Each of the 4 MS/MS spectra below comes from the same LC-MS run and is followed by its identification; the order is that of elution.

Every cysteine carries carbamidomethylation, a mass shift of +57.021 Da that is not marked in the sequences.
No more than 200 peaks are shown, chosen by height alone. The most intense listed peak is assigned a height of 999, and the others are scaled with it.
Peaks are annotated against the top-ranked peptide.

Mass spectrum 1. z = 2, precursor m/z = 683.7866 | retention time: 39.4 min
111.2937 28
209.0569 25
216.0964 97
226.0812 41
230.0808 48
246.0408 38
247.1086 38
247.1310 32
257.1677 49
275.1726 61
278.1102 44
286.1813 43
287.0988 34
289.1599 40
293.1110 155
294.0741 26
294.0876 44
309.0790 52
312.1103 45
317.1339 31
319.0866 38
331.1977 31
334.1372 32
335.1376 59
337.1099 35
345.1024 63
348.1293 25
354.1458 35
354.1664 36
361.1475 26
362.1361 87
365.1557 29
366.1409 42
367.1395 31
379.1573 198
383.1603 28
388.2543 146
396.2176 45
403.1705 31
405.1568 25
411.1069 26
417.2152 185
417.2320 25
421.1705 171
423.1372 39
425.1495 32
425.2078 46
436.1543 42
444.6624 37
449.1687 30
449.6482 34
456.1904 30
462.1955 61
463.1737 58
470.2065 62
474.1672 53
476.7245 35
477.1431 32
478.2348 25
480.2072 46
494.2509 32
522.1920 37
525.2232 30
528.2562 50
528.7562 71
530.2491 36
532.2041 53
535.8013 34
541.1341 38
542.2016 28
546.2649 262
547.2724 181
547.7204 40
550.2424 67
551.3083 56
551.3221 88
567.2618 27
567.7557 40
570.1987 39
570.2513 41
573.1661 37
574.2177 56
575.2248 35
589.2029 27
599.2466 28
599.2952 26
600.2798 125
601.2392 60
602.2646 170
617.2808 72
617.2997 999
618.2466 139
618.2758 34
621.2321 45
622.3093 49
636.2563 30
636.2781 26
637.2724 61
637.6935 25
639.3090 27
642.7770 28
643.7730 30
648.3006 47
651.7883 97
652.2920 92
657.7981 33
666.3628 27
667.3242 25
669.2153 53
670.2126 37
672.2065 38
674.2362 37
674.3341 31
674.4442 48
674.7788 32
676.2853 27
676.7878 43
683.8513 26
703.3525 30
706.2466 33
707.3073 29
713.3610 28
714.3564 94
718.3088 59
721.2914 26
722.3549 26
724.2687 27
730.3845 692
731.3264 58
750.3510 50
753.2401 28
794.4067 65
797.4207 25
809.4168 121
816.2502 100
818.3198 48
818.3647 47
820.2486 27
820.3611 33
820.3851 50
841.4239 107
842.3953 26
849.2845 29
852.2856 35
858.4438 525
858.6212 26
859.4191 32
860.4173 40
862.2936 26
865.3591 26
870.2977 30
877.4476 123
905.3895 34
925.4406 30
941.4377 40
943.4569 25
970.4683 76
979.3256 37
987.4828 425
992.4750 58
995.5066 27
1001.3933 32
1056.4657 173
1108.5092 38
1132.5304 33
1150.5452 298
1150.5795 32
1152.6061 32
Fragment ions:
- 275.1726: y2 +QK
- 388.2543: y3 +I
- 551.3221: y4 +Y
- 794.4067: y6 +EN
- 941.4377: y7 +M(+15.99)
- 1056.4657: y8 +D
- 602.2646: y9++ +M(+15.99)
- 573.1661: b4
- 816.2502: b6 +EN
- 979.3256: b7 +Y
- 877.4476: y7-CH4SO
- 992.4750: y8-CH4SO
- 247.1086: b2-CH4SO
- 362.1361: b3-CH4SO
- 651.7883: precursor-CH4SO++
- 674.7788: precursor-H2O++
- 652.2920: precursor-CH4SO++ 13C
Leading candidate: YM(+15.99)DM(+15.99)ENYIQK
Probability correct: 90%
Alternative assignments: none found
Chemical formula: C58H87N13O21S2 | From protein: MICOS complex subunit mic19 (mic19, P87150) | Precursor neutral mass: 1365.559 Da

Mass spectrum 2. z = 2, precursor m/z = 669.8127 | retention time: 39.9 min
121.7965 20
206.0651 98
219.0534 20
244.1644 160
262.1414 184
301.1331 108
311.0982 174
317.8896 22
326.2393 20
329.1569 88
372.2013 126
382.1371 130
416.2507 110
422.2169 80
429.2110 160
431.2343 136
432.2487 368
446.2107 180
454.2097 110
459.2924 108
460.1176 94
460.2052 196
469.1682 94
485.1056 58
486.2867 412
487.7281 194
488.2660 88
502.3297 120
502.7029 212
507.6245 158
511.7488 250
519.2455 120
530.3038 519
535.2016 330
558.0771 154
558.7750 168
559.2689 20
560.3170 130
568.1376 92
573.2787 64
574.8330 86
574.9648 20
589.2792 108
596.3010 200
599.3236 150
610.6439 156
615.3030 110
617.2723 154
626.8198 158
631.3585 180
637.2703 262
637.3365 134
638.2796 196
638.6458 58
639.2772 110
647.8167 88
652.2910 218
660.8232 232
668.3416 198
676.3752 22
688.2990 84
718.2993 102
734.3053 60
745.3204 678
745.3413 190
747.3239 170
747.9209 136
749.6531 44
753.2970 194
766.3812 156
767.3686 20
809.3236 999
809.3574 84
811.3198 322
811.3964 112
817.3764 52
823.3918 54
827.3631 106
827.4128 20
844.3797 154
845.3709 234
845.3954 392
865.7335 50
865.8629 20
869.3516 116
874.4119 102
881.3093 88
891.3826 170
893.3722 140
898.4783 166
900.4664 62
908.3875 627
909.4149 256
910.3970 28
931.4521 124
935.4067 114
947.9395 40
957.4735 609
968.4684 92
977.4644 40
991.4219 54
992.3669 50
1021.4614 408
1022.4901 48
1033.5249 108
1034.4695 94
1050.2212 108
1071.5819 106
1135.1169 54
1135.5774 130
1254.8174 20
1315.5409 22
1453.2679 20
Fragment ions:
- 637.2703: y5
- 809.3236: y7 +GD
- 908.3875: y8 +V
- 1021.4614: y9 +L
- 431.2343: b4
- 530.3038: b5 +V
- 372.2013: y3-CH4SO
- 573.2787: y5-CH4SO
- 688.2990: y6-CH4SO
- 745.3204: y7-CH4SO
- 957.4735: y9-CH4SO
- 558.7750: y10-H2O++
- 559.2689: y10-NH3++
- 638.2796: y5 13C
- 639.2772: y5 13C2
Leading candidate: GM(+15.99)ILVGDSNNM(+15.99)R
Probability correct: 90%
Alternative assignments: none found
Chemical formula: C52H91N17O20S2 | From protein: Squalene epoxidase erg1 (erg1, Q9C1W3) | Precursor neutral mass: 1337.611 Da

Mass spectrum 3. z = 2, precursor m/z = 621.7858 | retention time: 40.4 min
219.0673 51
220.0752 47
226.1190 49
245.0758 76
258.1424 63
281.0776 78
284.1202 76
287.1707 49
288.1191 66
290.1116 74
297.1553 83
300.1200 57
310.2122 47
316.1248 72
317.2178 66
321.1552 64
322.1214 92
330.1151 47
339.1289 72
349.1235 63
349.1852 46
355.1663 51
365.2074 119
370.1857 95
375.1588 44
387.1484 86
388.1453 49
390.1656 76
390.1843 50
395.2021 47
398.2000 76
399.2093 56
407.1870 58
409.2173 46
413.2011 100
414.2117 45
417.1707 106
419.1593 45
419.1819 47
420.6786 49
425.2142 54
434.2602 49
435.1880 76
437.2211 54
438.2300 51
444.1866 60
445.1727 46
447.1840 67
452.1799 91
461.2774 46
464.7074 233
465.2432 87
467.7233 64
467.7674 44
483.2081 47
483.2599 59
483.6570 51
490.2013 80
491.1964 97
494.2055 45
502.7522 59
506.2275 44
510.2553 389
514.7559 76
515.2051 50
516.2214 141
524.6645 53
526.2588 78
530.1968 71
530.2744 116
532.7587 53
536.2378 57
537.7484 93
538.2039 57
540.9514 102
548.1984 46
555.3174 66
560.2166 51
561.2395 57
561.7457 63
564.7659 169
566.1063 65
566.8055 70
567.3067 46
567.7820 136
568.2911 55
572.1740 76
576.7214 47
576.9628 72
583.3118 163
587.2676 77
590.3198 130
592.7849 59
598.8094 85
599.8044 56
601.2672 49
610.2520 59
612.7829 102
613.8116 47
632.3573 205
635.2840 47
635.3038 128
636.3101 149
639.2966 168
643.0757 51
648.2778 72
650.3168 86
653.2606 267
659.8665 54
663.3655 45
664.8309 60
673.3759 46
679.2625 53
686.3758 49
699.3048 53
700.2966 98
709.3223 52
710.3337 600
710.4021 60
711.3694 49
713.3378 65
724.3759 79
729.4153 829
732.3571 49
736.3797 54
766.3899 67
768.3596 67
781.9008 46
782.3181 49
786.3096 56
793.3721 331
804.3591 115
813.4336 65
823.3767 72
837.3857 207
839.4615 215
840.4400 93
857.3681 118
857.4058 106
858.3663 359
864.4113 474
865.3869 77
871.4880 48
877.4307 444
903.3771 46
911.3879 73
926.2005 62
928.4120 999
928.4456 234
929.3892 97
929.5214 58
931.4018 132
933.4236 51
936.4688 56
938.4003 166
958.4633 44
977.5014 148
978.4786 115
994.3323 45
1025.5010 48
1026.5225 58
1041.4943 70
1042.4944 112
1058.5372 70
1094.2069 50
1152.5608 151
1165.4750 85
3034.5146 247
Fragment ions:
- 510.2553: y4
- 639.2966: y5 +E
- 710.3337: y6 +A
- 857.3681: y7 +M(+15.99)
- 928.4120: y8 +A
- 464.7074: y8++
- 1041.4943: y9 +I
- 564.7659: y10++ +S
- 804.3591: b8
- 258.1424: y2-H2O
- 793.3721: y7-CH4SO
- 420.6786: y7-NH3++
- 864.4113: y8-CH4SO
- 911.3879: y8-NH3
- 297.1553: b3-H2O
- 287.1707: a3
- 612.7829: precursor-H2O++
- 419.1593: int AM(+15.99)AE
- 435.1880: int AEAY
Leading candidate: NSIAM(+15.99)AEAYEK
Probability correct: 99%
Alternative assignments: none found
Chemical formula: C52H83N13O20S | From protein: Nucleolar protein 56 (nop56, O94514) | Precursor neutral mass: 1241.557 Da
Probably mixed in: ADEAQPSVEAVK (2+), giving y3 317.2178, b4 387.1484, y6 632.3573, y7 729.4153

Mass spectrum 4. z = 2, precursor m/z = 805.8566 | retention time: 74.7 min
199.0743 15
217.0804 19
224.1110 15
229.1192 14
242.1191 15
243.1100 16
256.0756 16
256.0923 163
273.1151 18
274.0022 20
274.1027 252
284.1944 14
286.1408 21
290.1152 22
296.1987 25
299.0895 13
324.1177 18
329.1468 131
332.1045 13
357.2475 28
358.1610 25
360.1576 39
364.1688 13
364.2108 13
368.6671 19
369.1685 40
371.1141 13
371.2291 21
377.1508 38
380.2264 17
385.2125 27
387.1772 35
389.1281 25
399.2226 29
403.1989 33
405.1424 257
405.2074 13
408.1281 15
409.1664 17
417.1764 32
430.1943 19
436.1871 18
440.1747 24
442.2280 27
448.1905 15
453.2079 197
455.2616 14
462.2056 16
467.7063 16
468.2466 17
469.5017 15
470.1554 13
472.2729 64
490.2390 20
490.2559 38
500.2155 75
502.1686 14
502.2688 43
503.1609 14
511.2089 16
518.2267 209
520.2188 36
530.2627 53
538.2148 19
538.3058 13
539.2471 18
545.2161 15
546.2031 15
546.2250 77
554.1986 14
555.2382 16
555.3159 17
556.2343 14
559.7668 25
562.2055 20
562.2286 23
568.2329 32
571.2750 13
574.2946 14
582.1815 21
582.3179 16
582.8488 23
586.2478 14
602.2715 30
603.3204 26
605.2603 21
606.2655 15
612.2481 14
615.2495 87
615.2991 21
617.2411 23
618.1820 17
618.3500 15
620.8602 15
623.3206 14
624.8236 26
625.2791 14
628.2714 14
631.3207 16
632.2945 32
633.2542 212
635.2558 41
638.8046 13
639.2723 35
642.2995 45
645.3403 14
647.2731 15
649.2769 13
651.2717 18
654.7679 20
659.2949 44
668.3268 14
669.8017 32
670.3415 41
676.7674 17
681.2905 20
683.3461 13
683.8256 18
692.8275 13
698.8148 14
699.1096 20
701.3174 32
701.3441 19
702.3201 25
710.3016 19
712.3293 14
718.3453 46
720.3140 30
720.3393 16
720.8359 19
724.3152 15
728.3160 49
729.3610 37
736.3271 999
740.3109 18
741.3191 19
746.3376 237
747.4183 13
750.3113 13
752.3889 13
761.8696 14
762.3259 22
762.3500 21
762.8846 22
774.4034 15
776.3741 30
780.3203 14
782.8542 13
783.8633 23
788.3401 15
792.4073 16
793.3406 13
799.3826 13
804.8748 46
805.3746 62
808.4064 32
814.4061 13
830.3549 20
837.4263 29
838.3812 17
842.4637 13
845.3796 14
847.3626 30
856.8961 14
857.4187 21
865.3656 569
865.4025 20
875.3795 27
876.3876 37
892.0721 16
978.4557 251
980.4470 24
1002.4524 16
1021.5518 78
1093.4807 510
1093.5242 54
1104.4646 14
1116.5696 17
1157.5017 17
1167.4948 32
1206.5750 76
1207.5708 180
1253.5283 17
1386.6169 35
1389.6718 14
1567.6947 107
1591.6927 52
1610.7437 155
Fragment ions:
- 453.2079: y3 +YDR
- 568.2329: y4 +D
- 639.2723: y5 +A
- 736.3271: y6 +P
- 865.3656: y7 +E
- 978.4557: y8 +I
- 1093.4807: y9 +D
- 217.0804: b2 +DT
- 274.1027: b3 +G
- 405.1424: b4 +M
- 518.2267: b5 +L
- 633.2542: b6 +D
- 746.3376: b7 +I
- 875.3795: b8 +E
- 273.1151: y2-NH3
- 847.3626: y7-H2O
- 256.0923: b3-H2O
- 500.2155: b5-H2O
- 377.1508: a4
- 605.2603: a6
- 718.3453: a7
- 229.1192: int LD
- 290.1152: int TGM
- 358.1610: int DIE
- 360.1576: int MLD
- 403.1989: int TGML
- 417.1764: int GMLD
- 606.2655: a6 13C
Leading candidate: DTGMLDIEPADYDR
Probability correct: 99%
Alternative assignments: none found
Chemical formula: C67H103N17O27S | From protein: Protein cwh43 (cwh43, Q9HDZ2) | Precursor neutral mass: 1609.699 Da

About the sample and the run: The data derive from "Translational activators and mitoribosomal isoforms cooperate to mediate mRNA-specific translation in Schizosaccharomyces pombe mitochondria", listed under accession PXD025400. Sample source (organism): Schizosaccharomyces pombe 927. Conditions of this sample: material: mitochondria; extract: anti-cMyc immunoprecipitate. Proteolytic enzyme: trypsin. MS/MS acquired on timsTOF Pro.